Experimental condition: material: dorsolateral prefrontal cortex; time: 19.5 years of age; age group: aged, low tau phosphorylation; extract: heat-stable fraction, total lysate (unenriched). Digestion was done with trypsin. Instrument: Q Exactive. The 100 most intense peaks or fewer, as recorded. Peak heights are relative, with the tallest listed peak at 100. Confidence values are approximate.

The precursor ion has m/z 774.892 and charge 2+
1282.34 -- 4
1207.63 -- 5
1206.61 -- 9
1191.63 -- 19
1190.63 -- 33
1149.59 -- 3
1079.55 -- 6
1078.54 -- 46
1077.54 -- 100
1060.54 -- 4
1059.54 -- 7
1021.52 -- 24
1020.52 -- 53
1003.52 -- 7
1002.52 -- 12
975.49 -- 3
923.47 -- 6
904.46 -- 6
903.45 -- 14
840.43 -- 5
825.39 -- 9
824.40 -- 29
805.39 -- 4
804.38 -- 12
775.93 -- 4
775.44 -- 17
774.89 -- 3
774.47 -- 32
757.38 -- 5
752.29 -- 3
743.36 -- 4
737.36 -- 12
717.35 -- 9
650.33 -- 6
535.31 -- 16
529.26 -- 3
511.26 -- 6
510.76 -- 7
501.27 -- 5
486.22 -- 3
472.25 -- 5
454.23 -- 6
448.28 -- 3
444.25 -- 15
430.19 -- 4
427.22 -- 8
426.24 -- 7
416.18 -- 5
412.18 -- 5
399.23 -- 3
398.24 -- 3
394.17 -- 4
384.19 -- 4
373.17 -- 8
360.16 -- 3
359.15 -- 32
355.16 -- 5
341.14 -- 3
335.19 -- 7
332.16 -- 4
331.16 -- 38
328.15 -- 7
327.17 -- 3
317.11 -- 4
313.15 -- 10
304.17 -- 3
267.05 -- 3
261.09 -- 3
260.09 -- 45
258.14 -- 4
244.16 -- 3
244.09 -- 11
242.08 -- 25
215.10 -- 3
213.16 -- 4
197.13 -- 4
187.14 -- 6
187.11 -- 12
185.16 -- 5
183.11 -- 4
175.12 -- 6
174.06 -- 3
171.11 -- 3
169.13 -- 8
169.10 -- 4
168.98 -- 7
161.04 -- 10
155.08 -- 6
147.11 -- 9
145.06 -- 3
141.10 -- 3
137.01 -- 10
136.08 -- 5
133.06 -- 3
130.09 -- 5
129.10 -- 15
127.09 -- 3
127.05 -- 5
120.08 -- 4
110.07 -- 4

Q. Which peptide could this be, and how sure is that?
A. GSDVLGPVSSDSLSTK (high, 99%)

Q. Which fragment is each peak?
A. 1077.54: y11 | 1020.52: y10 | 1078.54: y11 M+1 | 260.09: b3 | 331.16: a4 | 1190.63: y12 | 359.15: b4 | 824.40: y8 | 242.08: b3-H2O | 1021.52: y10 M+1 | 1191.63: y12 M+1 | 535.31: y5 | 129.10: y1-H2O | 187.11: internal-VS | 737.36: y7 | 1002.52: y10-H2O | 147.11: y1 | 825.39: y8 M+1 | 169.13: internal-PV-CO | 335.19: y3 | 510.76: y10^2+ | 1059.54: y11-H2O | 1003.52: y10-H2O M+1 | 454.23: b5-H2O | 1079.55: y11 M+2 | 155.08: internal-GP | 923.47: y9 | 650.33: y6 | 501.27: a6 | 127.05: b2-H2O | 185.16: internal-VL-CO | 130.09: y1-NH3 | 332.16: a4 M+1 | 169.10: internal-VS-H2O | 197.13: internal-PV | 1060.54: y11-H2O M+1 | 213.16: internal-VL | 774.89: prec^2+ | 341.14: b4-H2O | 215.10: internal-DV | 127.09: internal-GP-CO | 261.09: b3 M+1 | 360.16: b4 M+1 | 529.26: b6 | 145.06: b2 | 486.22: internal-PVSSD | 171.11: internal-LG | 448.28: y4

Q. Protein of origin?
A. WD repeat-containing protein 44 (WDR44, H9ZAC9, Macaca mulatta), residues 185 to 200.

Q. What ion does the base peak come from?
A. The peak at m/z 1077.54 is y11: the last 11 residues (GPVSSDSLSTK), charge 1+.

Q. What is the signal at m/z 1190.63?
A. For m/z 1190.63, the assignment is y12: the last 12 residues (LGPVSSDSLSTK), charge 1+.

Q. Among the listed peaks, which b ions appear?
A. b2, b3, b4 and b6.